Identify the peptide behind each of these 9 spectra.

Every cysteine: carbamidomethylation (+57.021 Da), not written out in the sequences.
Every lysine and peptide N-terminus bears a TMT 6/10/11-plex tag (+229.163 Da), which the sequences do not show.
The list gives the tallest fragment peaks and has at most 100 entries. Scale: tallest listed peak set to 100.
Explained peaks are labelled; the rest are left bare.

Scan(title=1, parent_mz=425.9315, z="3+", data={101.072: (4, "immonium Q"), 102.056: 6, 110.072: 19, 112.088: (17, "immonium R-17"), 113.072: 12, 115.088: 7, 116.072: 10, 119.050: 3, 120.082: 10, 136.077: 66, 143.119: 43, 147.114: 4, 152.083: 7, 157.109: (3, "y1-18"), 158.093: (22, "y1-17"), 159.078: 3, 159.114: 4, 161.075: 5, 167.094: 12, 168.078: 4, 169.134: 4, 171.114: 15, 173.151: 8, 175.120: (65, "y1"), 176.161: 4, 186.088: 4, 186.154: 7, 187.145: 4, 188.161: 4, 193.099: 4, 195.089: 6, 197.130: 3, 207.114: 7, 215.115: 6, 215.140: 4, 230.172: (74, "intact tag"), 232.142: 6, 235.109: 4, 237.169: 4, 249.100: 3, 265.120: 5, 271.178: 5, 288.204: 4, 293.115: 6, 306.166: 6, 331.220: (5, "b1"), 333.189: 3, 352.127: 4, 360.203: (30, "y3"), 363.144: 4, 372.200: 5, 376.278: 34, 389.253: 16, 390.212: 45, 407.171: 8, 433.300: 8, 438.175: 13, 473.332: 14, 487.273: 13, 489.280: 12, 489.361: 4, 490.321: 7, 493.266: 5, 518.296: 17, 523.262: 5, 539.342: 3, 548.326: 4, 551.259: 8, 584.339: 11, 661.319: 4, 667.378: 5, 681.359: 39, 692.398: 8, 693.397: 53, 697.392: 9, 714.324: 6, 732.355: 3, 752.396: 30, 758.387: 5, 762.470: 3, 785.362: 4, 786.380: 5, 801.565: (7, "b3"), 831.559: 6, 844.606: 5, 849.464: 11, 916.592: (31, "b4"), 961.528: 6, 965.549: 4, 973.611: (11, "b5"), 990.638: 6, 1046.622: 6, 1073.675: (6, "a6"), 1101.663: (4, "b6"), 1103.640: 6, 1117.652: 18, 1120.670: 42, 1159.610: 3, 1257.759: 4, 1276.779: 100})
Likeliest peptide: TLKDGQR, 85%
Modifications: only the fixed ones | Protein's organism: Cupriavidus necator | Order not fixed by the main ion series: L2-K3

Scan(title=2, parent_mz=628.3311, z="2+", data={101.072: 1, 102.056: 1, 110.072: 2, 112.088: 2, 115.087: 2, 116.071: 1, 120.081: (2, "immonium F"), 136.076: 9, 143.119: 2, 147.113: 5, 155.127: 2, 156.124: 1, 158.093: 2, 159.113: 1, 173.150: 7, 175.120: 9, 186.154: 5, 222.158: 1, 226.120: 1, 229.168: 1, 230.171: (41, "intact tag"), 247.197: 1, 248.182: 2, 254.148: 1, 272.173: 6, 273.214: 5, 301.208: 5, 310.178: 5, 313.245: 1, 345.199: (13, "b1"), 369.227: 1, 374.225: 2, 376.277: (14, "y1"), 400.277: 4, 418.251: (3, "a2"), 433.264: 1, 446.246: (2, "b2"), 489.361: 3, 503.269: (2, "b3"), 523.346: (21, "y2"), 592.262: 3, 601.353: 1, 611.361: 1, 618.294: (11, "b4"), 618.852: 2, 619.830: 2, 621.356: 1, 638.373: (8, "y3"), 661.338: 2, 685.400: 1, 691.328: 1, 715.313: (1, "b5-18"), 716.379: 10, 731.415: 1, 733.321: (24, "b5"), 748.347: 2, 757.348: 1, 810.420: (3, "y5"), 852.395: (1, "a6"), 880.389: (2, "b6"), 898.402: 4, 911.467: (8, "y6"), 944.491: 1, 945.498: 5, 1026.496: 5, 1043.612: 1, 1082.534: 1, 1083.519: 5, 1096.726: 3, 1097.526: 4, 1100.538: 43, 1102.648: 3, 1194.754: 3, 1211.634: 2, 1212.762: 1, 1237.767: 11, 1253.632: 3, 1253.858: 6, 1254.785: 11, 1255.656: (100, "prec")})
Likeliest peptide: DTGDDFK, 99%
Modifications: only the fixed ones | Order not fixed by the main ion series: none

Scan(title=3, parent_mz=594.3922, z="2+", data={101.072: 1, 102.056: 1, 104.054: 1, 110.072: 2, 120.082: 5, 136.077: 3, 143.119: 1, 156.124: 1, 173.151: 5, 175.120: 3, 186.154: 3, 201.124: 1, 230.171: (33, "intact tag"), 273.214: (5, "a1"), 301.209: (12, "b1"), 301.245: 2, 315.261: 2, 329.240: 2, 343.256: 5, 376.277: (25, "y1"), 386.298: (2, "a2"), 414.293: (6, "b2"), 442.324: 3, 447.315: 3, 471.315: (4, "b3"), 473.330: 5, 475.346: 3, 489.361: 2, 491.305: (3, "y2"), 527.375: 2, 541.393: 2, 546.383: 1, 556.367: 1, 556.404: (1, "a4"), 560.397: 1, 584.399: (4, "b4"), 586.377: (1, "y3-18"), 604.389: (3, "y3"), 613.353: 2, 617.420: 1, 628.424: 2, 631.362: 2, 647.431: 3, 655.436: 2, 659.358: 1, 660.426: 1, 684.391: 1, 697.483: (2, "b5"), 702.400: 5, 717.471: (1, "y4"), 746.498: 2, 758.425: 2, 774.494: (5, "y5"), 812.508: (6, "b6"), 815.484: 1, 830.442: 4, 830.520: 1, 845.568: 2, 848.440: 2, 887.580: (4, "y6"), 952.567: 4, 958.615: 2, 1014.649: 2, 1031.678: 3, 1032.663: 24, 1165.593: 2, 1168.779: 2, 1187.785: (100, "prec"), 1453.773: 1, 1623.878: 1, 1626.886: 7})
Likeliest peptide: ALGLIDK, 99%
Modifications: only the fixed ones | Protein's organism: Cupriavidus necator | Order not fixed by the main ion series: none

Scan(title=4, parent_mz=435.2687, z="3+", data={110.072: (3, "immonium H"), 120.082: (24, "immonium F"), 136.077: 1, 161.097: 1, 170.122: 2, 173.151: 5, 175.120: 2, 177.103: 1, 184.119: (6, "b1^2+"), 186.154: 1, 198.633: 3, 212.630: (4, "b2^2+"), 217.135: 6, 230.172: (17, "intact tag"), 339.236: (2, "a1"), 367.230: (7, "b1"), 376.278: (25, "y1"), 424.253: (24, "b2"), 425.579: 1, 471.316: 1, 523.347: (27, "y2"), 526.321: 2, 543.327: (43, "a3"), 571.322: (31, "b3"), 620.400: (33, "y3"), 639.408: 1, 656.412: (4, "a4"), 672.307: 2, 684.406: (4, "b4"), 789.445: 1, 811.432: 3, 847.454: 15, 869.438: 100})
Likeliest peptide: HGFLPFK, 99%
Modifications: only the fixed ones | Protein's organism: Cupriavidus necator | Order not fixed by the main ion series: none

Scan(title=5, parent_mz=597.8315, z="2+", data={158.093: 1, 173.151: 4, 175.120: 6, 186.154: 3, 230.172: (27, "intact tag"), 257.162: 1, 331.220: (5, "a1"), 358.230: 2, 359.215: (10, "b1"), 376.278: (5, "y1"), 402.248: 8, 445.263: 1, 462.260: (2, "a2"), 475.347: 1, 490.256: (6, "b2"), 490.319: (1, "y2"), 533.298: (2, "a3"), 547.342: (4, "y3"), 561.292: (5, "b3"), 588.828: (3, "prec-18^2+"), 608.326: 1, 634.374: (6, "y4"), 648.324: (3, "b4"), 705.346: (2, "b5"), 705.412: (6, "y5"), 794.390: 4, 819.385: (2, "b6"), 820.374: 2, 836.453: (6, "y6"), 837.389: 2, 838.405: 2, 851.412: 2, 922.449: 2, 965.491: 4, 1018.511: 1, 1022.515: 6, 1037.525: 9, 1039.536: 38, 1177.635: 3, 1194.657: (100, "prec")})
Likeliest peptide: EMASGNK, 99%
Modifications: only the fixed ones | Protein's organism: Cupriavidus necator | Order not fixed by the main ion series: none

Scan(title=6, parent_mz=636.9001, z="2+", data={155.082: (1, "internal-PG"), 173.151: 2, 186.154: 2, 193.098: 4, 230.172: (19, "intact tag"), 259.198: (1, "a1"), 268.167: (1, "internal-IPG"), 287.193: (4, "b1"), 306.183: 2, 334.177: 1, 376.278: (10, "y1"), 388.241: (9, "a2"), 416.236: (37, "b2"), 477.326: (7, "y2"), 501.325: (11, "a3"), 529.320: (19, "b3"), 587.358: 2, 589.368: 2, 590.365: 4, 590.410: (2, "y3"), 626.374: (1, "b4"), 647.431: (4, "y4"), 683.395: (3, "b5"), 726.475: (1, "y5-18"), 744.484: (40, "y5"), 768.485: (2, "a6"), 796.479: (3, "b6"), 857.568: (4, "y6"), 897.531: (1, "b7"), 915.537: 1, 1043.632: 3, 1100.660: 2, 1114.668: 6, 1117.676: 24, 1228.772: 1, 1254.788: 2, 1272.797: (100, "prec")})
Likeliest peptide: GEIPGLTK, 99%
Modifications: only the fixed ones | Protein's organism: Cupriavidus necator | Order not fixed by the main ion series: none

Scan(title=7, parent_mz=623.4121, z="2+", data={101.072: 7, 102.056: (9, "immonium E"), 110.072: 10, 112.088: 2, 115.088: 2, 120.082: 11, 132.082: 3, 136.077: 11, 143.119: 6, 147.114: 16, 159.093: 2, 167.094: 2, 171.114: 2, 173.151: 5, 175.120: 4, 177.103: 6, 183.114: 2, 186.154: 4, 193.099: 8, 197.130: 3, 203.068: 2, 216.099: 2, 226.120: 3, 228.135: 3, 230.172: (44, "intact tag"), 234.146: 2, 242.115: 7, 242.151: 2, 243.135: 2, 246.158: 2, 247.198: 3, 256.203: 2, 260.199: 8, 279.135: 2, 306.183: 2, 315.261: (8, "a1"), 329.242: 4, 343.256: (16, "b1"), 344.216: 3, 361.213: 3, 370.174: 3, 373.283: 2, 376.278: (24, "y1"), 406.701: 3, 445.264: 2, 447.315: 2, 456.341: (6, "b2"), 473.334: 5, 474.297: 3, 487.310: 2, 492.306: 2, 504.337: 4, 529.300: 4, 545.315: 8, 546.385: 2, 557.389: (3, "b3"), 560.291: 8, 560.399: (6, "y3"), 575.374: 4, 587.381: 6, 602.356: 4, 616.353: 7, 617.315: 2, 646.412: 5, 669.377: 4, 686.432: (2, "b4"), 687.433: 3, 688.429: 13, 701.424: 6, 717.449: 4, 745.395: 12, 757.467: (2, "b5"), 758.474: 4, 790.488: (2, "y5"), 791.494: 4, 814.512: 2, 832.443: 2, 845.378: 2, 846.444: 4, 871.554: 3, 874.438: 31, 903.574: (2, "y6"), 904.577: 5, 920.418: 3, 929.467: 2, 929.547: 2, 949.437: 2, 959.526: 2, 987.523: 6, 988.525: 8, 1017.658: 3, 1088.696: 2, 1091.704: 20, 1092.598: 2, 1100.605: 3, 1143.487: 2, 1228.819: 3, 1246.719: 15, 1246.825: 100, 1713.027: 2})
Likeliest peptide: LLTEAIK, 90%
Modifications: only the fixed ones | Protein's organism: Cupriavidus necator | Order not fixed by the main ion series: none

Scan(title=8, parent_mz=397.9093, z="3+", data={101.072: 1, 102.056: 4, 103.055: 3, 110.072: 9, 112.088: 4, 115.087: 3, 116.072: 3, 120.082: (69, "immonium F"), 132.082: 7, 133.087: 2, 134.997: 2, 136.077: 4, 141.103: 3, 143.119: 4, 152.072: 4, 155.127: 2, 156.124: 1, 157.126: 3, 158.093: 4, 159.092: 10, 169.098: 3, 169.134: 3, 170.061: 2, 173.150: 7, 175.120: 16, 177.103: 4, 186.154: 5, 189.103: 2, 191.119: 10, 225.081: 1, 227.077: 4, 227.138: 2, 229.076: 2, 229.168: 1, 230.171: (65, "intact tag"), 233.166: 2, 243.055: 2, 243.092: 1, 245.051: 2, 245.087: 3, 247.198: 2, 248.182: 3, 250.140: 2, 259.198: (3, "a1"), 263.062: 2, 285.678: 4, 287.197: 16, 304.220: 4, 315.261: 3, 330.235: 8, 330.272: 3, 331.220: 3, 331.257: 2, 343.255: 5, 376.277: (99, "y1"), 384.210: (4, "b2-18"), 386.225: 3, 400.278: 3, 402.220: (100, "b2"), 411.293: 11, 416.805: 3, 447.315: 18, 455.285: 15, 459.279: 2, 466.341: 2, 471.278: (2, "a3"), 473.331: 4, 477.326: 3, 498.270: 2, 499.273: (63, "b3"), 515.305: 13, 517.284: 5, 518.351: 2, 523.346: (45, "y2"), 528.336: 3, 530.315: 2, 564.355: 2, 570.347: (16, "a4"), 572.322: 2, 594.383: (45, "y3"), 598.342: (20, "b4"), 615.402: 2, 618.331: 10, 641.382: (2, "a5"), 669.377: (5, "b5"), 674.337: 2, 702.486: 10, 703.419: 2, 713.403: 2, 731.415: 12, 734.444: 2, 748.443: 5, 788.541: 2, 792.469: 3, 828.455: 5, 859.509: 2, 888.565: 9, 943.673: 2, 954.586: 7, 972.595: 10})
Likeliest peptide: GDPVAFK, 99%
Modifications: only the fixed ones | Protein's organism: Cupriavidus necator | Order not fixed by the main ion series: G1-D2

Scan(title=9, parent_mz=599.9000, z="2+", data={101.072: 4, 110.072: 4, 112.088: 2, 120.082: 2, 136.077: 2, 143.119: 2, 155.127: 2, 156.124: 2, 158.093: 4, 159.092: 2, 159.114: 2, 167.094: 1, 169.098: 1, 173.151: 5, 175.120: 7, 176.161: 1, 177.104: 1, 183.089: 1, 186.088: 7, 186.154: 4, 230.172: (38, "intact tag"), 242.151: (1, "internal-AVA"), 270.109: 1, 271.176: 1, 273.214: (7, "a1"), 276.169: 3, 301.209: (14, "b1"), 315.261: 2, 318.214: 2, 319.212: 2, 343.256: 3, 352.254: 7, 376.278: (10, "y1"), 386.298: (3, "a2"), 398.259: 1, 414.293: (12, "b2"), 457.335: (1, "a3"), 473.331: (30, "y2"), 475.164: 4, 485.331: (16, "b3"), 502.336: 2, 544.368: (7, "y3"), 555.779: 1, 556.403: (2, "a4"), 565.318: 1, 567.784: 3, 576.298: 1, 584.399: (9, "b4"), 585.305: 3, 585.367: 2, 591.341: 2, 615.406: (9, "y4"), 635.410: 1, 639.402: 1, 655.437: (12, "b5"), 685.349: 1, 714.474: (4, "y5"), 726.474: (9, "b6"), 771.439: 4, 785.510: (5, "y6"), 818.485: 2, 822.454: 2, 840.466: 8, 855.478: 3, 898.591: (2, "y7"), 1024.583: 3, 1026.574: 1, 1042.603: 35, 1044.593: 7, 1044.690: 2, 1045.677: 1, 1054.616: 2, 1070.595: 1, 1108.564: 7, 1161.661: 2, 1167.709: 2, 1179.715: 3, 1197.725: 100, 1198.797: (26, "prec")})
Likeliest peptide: ALAVAAPK, 99%
Modifications: only the fixed ones | Order not fixed by the main ion series: none

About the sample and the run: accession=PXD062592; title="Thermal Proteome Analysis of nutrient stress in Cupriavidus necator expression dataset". Organism(s): Cupriavidus necator H16. Digestion: trypsin. Mass spectrometer used: Q Exactive. Where isotope peaks gave a fragment's charge, it was converted to its singly charged m/z.